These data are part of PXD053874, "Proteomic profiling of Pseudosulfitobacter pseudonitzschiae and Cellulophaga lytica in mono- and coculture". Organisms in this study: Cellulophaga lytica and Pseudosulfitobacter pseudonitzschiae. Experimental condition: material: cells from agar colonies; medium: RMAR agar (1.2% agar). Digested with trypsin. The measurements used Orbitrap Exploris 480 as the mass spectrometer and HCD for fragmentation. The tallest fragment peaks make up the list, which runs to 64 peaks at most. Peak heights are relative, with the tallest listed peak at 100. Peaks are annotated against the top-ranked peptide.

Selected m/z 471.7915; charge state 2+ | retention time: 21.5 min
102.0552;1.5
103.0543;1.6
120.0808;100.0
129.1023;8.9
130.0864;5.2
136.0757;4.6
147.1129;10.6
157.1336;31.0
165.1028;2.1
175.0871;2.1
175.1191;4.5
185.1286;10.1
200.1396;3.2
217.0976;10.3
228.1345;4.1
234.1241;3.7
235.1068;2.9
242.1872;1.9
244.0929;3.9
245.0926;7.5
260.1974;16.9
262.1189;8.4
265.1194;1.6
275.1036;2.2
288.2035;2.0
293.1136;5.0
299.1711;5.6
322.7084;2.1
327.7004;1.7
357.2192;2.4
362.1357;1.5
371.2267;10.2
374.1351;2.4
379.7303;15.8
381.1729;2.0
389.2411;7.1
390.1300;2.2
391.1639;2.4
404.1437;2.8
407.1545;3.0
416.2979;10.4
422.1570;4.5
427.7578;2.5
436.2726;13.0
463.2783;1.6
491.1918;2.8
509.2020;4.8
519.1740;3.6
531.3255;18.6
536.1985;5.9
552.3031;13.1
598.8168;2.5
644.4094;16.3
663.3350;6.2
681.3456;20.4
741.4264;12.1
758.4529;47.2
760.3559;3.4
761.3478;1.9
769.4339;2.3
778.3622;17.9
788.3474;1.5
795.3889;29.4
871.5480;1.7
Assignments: 175.12 y1; 288.20 y2; 416.30 y3; 531.33 y4; 644.41 y5; 322.71 y5²⁺; 758.45 y6; 379.73 y6²⁺; 436.27 y7²⁺; 185.13 b2; 299.17 b3; 741.43 y6-NH3; 427.76 y7-NH3²⁺; 157.13 a2; 463.28 prec-NH3²⁺
Likeliest peptide: ALNLDKLR [0.99]
Mods: none
Formula: C41H75N13O12
Precursor mass error: +2.8 ppm
Share of listed intensity explained: 34%
Bonds covered: 7 of 7
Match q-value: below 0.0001
Protein: DNA gyrase subunit B (gyrB, F0RGC0)
Organism: Cellulophaga lytica
Measured neutral mass: 941.568 Da
Looks chimeric with: FNEYELK [z=2] - 147.11 y1; 260.20 y2; 262.12 b2; 389.24 y3; 391.16 b3; 552.30 y4; 681.35 y5; 795.39 y6